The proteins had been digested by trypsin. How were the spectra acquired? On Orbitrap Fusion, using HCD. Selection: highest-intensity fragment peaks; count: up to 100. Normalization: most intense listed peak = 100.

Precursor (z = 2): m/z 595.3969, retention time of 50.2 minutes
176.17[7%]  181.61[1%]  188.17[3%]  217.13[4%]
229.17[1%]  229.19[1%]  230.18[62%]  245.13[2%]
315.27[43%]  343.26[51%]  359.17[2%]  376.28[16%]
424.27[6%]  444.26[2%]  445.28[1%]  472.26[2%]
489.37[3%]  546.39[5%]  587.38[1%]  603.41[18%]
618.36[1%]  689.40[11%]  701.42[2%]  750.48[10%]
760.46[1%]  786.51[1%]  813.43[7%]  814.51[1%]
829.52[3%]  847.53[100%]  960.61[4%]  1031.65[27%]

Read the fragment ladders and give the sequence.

Charge 2+ and m/z 595.3969 put the neutral mass of the precursor at 1188.779 Da.

Starting from water plus a proton (19.018), the y series reads from the C-terminus:
y1 376.28: +357.26 = K(+229.16)
y2 489.37: +113.09 = L/I
y3 546.39: +57.02 = G
y4 603.41: +57.02 = G
y5 750.48: +147.07 = F
y6 847.53: +97.05 = P
The gap from the last y ion to the whole peptide (MH+) is 342.26, which corresponds to L/I with the terminal +229.16

b ions: N-terminus first, starting mass one proton (1.007):
b1 343.26: +342.25 = L/I with the terminal +229.16
b3 587.38: +244.12 = a gap that fits F + P, or L/I + M (order open)
b? 701.42: +114.04 = possibly N, or G + G
b? 814.51: +113.09 = L/I
Between the last b ion and the whole peptide (MH+ - H2O): 357.27 = K(+229.16)

Matched to (tmt)-IPFGGIK(tmt), 1188.764 Da calc. Telling L from I takes more than these masses.

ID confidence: 0.99
Annotated peaks:
mz,ion
376.28,y1
489.37,y2
546.39,y3
603.41,y4
750.48,y5
847.53,y6
424.27,y6 2+
343.26,b1
587.38,b3
701.42,b5
814.51,b6
315.27,a1
786.51,a6